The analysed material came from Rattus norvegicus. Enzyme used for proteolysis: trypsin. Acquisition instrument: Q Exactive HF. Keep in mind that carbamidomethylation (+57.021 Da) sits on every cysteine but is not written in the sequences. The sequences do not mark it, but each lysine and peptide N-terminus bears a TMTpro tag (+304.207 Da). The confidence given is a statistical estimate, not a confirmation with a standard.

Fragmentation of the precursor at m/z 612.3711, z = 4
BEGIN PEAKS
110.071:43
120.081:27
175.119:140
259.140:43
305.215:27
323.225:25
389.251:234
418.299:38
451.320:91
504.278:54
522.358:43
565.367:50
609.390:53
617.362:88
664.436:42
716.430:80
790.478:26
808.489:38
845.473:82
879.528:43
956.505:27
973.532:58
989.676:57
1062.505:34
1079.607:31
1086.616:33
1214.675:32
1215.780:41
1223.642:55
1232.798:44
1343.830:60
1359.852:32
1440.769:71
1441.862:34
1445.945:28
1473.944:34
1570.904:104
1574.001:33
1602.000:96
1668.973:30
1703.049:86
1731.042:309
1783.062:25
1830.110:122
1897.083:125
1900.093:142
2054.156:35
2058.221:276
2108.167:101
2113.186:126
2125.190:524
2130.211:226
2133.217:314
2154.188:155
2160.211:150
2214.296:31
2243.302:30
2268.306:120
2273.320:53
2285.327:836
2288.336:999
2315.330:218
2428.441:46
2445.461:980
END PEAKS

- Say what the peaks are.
  175.119,y(1) +R
389.251,y(3) +IT
504.278,y(4) +D
617.362,y(5) +L
716.430,y(6) +V
845.473,y(7) +E
973.532,y(8) +Q
1086.616,y(9) +L
1214.675,y(10) +Q
1440.769,y(12) +PE
418.299,b(1) +L
1232.798,b(5)
1473.944,b(7) +QL
1602.000,b(8) +Q
1731.042,b(9) +E
1830.110,b(10) +V
2058.221,b(12) +LD
259.140,y(2)-17
956.505,y(8)-17
989.676,b(3)-17
1215.780,b(5)-17
1343.830,b(6)-17
1445.945,a(7)
1574.001,a(8)
1703.049,a(9)
305.215,whole tag

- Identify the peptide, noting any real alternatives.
  LKRPEQLQEVLDITR
Match probability: 0.99

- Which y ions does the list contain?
  y1, y3, y4, y5, y6, y7, y8, y9, y10 and y12.